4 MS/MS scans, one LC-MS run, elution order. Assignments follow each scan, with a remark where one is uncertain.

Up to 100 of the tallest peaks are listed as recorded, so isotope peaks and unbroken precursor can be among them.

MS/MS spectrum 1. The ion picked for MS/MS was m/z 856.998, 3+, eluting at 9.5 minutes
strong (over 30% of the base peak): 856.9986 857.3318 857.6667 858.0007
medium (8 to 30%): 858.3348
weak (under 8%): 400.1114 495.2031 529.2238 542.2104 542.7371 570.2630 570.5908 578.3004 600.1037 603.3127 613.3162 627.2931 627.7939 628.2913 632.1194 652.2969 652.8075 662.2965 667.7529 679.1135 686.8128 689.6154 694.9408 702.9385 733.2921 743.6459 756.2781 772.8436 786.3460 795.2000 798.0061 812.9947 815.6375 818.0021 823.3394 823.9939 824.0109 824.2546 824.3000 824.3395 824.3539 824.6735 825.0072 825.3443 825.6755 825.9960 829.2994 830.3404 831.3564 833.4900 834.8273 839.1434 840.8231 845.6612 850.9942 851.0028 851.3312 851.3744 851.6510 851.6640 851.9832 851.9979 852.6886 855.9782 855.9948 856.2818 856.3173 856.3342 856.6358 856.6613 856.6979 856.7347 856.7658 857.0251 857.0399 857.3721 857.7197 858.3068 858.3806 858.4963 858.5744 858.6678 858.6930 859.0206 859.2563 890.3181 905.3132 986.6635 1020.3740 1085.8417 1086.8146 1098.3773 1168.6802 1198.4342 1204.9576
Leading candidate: NEEDEGHSNSS(ph)PRHS(ph)EAATAQR, moderate, 70%; alternatively NEEDEGHSNSS(ph)PRHSEAAT(ph)AQR, very weak, 10%
Positional isomers that this scan does not fully resolve.
Measured neutral mass: 2567.972 Da
Peak annotations (top candidate):
603.3127	y_11-H3PO4^2
652.2969	y_11^2
686.8128	y_12-H3PO4^2
824.3395	p-H3PO4^3
824.6735	p-H3PO4^3+i
825.0072	p-H3PO4^3+2i
825.3443	p-H3PO4^3+3i
850.9942	p-H2O^3
851.3312	p-H2O^3+i
851.6640	p-H2O^3+2i
851.9979	p-H2O^3+3i
856.9986	p^3
857.3318	p^3+i
857.6667	p^3+2i
858.0007	p^3+3i
1098.3773	b_19^2

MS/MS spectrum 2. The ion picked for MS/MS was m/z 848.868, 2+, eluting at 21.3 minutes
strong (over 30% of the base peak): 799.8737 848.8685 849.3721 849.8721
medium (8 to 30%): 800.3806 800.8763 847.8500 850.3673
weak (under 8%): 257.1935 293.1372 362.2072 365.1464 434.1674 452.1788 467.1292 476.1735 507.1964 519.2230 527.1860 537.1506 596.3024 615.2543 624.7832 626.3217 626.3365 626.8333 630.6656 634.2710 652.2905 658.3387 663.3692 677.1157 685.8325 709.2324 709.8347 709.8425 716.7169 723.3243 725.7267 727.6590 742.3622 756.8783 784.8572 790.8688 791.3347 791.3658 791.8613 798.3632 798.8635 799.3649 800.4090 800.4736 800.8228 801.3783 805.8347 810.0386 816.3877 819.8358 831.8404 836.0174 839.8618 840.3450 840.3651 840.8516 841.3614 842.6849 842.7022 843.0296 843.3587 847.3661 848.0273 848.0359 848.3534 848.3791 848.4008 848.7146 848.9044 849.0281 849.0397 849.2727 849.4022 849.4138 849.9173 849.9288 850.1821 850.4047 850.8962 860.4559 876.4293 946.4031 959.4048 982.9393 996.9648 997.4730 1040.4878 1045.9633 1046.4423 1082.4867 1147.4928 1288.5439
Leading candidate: DYS(ph)PSRNPPEVEAR, moderate, 75%; alternatively DYSPS(ph)RNPPEVEAR, very weak, 15%
Positional isomers that this scan does not fully resolve.
Measured neutral mass: 1695.721 Da
Peak annotations (top candidate):
626.3217	y_11^2
709.8347	y_12^2
742.3622	y_13-H3PO4^2
799.8737	p-H3PO4^2
800.3806	p-H3PO4^2+i
839.8618	p-H2O^2
840.3450	p-NH3^2
840.3651	p-H2O^2+i
840.8516	p-NH3^2+i
848.8685	p^2

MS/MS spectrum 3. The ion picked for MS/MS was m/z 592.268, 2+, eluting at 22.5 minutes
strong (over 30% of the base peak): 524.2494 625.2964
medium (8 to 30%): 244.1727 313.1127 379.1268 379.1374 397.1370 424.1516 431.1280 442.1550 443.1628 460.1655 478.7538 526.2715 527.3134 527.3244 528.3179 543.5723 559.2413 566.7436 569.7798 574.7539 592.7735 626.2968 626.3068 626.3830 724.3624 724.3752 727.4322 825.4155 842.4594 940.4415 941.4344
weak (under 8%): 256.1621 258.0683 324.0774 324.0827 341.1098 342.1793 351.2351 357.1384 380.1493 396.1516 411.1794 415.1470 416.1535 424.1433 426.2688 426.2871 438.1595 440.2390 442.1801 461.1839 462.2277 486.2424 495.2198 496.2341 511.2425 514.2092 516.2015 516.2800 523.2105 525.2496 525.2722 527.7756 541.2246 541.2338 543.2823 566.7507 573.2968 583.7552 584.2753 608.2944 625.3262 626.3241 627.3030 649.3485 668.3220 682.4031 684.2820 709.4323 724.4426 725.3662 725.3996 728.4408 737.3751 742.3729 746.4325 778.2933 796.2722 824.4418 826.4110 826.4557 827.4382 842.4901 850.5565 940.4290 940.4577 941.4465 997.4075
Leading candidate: ENDTVTIS(ph)PK, very strong, 99%
Molecular formula: C46H79N12O22P | Monoisotopic mass: 1182.5169 Da | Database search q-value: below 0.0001 | Measured neutral mass: 1182.521 Da | Order not fixed by the main ion series: E1-N2, I7-K10
Peak annotations:
341.1098	b_3-H2O
426.2688	y_4-H3PO4
442.1550	b_4-H2O
443.1628	b_4-H2O+i
460.1655	b_4
478.7538	y_9-H3PO4^2
524.2494	y_4
525.2496	y_4+i
527.3134	y_5-H3PO4
541.2246	b_5-H2O
543.2823	p-H3PO4^2
559.2413	b_5
583.7552	p-NH3^2
625.2964	y_5
626.2968	y_5+i
626.3830	y_6-H3PO4
724.3624	y_6
725.3662	y_6+i
727.4322	y_7-H3PO4
728.4408	y_7-H3PO4+i
825.4155	y_7
842.4594	y_8-H3PO4
940.4415	y_8
941.4465	y_8+i

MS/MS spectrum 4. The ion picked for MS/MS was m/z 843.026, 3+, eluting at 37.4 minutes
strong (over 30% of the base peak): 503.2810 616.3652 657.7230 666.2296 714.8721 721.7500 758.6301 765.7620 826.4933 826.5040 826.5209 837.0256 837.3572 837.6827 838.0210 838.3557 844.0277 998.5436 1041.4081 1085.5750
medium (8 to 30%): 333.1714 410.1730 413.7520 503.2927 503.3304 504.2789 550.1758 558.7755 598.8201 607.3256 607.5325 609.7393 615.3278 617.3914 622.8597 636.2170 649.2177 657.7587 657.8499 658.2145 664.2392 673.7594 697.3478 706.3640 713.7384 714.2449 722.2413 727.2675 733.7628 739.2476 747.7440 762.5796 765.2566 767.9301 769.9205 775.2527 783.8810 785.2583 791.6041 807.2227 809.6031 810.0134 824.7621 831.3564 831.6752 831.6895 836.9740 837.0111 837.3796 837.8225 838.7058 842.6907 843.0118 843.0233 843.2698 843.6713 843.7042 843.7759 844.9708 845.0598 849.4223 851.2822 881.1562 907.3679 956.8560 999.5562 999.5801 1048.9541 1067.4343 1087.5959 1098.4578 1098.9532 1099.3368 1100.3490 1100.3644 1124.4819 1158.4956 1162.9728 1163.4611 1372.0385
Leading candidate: HGSGADSDY(ph)ENTQSGDPLLGLEGK, strong, 95%
Molecular formula: C101H156N29O45P | Monoisotopic mass: 2526.0548 Da | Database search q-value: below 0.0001 | Measured neutral mass: 2526.056 Da | Order not fixed by the main ion series: H1-A5, D6-D8, Y9-E10, G15-D16, P17-L18, E22-K24
Peak annotations:
333.1714	y_3
410.1730	b_5
413.7520	y_8^2
503.2810	y_5
550.1758	b_10^2
598.8201	y_12-NH3^2
607.3256	y_12^2
616.3652	y_6
657.7230	b_12^2
657.8499	y_13^2
706.3640	y_14-NH3^2
714.8721	y_14^2
721.7500	b_13^2
727.2675	b_8
765.2566	b_14^2
765.7620	b_14^2+i
785.2583	b_15-NH3^2
826.5040	y_8
837.0256	p-H2O^3
837.3572	p-H2O^3+i
843.0233	p^3
851.2822	b_16^2
998.5436	y_10
1041.4081	b_20^2
1085.5750	y_11
1099.3368	b_10
1100.3490	b_10+i
1158.4956	y_22-NH3^2

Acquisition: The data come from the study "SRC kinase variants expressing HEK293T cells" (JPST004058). Source organism: Homo sapiens. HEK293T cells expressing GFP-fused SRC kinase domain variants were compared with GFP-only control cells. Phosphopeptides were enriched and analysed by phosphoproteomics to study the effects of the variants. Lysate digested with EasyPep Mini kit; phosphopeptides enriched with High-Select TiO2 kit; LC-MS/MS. Experimental condition: strain: HEK293T; material: cell lysate; extract: TiO2 phosphopeptide enrichment; genotype: GFP only (control). The enzyme used for digestion was trypsin.